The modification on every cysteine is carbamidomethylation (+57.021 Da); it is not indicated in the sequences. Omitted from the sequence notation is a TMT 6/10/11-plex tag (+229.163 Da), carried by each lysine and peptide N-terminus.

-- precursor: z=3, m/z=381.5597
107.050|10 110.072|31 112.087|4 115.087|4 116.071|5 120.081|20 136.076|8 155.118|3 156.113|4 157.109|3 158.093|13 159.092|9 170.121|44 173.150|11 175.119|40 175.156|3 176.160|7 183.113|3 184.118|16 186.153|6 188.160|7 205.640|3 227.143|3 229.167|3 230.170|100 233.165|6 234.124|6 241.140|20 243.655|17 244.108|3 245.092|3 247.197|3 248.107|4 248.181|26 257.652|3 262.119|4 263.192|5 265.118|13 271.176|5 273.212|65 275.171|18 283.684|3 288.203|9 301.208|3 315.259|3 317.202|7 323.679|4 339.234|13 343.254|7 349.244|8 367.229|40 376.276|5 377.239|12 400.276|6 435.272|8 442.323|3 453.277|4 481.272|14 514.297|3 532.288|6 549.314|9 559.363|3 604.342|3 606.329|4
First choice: HNLNFLR
Match confidence: 0.99
Modified residues: only the fixed ones
Theoretical neutral mass: 1141.6559 Da
Cleavages seen: 6 of 6
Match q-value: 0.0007
Measured neutral mass: 1141.657 Da
Matched peaks:
110.072,immonium H
112.087,immonium R-NH3
120.081,immonium F
157.109,y(1)-H2O
158.093,y(1)-NH3
175.119,y(1)
184.118,b(1)(2+)
230.170,whole tag
241.140,b(2)(2+)
271.176,y(2)-NH3
288.203,y(2)
339.234,a(1)
367.229,b(1)
435.272,y(3)
453.277,a(2)
481.272,b(2)
532.288,y(4)-NH3
549.314,y(4)

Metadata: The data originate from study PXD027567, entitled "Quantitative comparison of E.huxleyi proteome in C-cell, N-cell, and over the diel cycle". Sample from Emiliania huxleyi. Quantitative TMT proteomics of whole-cell Emiliania huxleyi proteome over a 24 hour light/dark cycle, and comparing calcifying C-cells with non-calcifying N-cells. The design samples time points across the diel cycle. Proteolysis: trypsin. Measured on Q Exactive HF (HCD).